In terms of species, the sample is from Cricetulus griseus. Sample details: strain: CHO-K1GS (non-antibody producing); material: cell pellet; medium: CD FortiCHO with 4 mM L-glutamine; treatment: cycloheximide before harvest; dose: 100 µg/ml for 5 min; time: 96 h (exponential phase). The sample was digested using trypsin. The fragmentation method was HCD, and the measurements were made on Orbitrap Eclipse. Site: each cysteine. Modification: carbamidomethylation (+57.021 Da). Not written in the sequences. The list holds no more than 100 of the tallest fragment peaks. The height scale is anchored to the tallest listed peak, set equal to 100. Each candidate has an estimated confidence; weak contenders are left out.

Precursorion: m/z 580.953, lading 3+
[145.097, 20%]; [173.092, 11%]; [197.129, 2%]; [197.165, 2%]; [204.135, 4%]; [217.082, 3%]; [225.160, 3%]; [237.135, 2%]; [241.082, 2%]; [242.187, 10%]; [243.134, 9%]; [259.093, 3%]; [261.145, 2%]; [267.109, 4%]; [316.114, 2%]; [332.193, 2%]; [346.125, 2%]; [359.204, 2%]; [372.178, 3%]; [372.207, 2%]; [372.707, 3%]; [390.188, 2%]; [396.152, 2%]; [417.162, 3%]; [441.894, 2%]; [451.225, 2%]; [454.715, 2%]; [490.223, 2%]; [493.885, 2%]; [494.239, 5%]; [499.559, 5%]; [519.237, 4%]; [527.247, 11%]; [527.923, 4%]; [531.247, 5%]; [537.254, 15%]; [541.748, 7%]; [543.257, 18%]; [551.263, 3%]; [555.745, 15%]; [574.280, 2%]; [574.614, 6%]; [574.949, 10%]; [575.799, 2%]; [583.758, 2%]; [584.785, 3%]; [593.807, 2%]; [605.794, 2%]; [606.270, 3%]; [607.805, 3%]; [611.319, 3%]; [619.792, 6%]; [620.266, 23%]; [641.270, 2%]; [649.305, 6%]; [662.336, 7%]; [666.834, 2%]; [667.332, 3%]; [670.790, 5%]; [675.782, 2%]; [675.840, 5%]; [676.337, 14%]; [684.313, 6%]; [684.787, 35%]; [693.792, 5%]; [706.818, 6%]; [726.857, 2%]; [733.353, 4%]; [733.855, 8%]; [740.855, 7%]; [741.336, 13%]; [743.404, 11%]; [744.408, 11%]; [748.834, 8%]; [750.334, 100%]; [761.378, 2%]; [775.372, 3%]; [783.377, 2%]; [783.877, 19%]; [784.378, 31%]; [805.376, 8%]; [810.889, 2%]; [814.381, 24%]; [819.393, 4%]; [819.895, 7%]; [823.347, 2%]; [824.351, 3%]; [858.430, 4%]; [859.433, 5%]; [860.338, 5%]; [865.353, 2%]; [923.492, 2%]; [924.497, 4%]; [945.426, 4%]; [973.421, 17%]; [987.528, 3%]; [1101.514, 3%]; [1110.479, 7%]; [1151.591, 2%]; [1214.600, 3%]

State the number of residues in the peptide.
Number of residues: 14.

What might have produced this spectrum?
LKSDEDREQIHEEL (prob. 99%)

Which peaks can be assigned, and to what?
225.160	b2-NH3
242.187	b2
243.134	y2-H2O
261.145	y2
372.178	y3-H2O
390.188	y3
396.152	int HEE
527.247	y4
543.257	y13(3+)
551.263	b9(2+)
574.949	precursor-H2O(3+)
584.785	y9(2+)
607.805	b10(2+)
649.305	y10(2+)
667.332	b11-H2O(2+)
676.337	b11(2+)
706.818	y11(2+)
740.855	b12(2+)
741.336	y12-H2O(2+)
750.334	y12(2+)
805.376	b13(2+)
814.381	y13(2+)
1101.514	b9
1214.600	b10